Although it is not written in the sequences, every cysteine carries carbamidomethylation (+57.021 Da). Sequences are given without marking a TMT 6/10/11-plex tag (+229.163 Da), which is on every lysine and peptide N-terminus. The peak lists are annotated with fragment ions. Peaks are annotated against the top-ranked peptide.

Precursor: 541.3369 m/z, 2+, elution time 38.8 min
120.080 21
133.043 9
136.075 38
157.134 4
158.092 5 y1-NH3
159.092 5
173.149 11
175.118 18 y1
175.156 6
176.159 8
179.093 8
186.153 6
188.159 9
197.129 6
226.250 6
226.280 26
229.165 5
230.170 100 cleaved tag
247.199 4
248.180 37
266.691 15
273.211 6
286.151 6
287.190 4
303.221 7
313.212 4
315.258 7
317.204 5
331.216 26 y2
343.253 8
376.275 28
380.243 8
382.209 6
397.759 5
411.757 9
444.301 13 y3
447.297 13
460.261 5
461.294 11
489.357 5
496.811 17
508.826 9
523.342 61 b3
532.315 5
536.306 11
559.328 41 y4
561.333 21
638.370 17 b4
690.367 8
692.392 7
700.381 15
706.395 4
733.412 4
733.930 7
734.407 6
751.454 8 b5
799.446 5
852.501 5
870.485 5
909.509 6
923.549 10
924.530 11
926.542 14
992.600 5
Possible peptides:
* VPPDLRR [80%]

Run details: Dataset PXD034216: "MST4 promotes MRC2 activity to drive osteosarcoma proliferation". organism=Homo sapiens. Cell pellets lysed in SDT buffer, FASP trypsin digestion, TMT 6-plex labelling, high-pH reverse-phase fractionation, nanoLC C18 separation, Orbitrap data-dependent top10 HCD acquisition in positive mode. Digestion protease: trypsin. These are HCD spectra acquired on Orbitrap Fusion.